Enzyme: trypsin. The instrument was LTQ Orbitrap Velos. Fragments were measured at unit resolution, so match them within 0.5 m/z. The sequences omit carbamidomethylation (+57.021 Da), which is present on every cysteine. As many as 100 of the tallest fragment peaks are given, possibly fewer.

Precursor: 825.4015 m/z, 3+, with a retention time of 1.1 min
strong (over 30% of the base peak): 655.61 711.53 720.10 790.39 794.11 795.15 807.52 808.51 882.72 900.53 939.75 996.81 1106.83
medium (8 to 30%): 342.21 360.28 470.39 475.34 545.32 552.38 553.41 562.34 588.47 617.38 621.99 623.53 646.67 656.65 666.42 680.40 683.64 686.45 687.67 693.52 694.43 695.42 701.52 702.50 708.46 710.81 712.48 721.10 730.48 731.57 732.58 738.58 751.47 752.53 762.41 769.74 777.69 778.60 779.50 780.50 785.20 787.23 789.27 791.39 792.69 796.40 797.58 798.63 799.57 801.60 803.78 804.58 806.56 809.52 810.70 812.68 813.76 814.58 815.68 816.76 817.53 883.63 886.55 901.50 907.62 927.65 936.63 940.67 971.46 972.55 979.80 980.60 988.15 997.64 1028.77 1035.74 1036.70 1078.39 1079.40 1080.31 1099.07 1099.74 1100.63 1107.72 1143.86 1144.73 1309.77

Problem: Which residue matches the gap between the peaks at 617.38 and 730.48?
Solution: With a residue mass of 113.08, leucine or isoleucine (L/I) matches the gap of 113.10.

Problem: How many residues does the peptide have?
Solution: It contains 22 residues.

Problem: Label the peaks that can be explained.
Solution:
  470.39 y4
  617.38 y5 +M[+15.9949]
  730.48 y6 +I
  900.53 y8 +GL
  971.46 y9 +A
  1099.74 y10 +Q
  1309.77 y12 +PI
  655.61 y12 2+
  720.10 y13 2+ +E
  777.69 y14 2+ +D
  882.72 y16 2+ +IP
  939.75 y17 2+ +N
  996.81 y18 2+ +N
  1078.39 y19 2+ +Y
  1106.83 y20 2+ +G
  711.53 b6
  807.52 b15-H2O 2+ or b7-NH3
  712.48 b6 M+1
  731.57 y6 M+1
  901.50 y8 M+1
  972.55 y9 M+1
  1100.63 y10 M+1

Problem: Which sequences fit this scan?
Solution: VYGYNNIPDEPIQAGLIM[+15.9949]GTHR, confident

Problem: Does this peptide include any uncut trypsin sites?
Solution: Zero missed sites.

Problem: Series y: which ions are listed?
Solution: y4, y5, y6, y8, y9, y10, y12, y13, y14, y16, y17, y18, y19 and y20.

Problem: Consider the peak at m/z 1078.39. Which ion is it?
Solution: Peak at m/z 1078.39, assigned y19 2+: the last 19 residues (YNNIPDEPIQAGLIMGTHR), charge 2+.

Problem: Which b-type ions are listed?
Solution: b6.